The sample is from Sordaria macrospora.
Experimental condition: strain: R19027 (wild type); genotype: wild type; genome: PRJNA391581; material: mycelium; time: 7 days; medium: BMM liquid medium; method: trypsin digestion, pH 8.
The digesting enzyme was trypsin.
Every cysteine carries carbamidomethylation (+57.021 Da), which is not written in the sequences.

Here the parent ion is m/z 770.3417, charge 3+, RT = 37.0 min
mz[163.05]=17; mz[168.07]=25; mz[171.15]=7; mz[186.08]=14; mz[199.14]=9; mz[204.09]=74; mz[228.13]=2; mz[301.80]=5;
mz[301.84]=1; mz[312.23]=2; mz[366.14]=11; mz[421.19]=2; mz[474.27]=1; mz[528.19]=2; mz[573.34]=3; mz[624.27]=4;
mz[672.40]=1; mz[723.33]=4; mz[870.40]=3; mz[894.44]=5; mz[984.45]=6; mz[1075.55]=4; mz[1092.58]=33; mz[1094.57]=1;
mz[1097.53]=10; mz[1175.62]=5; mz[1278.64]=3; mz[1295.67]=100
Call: VVINFVCN(+1216.42)K (90%)
PTMs: an N-glycan of composition HexNAc2Hex5 on N8
Explained intensity: 82%
Bonds covered: 4 of 8
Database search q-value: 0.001
Protein: Autophagy-related protein 27 (SMACR_07783, A0A8S8ZI10)
Protein's organism: Sordaria macrospora
Neutral mass: 2308.003 Da
Peak assignments:
mz[163.05]=17 <?>; mz[168.07]=25 <oxonium HexNAc-2H2O>; mz[171.15]=7 <a2>; mz[186.08]=14 <oxonium HexNAc-H2O>; mz[199.14]=9 <b2>; mz[204.09]=74 <oxonium HexNAc>; mz[228.13]=2 <int IN>; mz[301.80]=5 <?>;
mz[301.84]=1 <?>; mz[312.23]=2 <b3>; mz[366.14]=11 <oxonium HexHexNAc>; mz[421.19]=2 <y3>; mz[474.27]=1 <int VINF>; mz[528.19]=2 <oxonium Hex2HexNAc>; mz[573.34]=3 <b5>; mz[624.27]=4 <?>;
mz[672.40]=1 <b6>; mz[723.33]=4 <?>; mz[870.40]=3 <?>; mz[894.44]=5 <y7>; mz[984.45]=6 <?>; mz[1075.55]=4 <?>; mz[1092.58]=33 <Y0>; mz[1094.57]=1 <?>;
mz[1097.53]=10 <?>; mz[1175.62]=5 <?>; mz[1278.64]=3 <?>; mz[1295.67]=100 <Y1>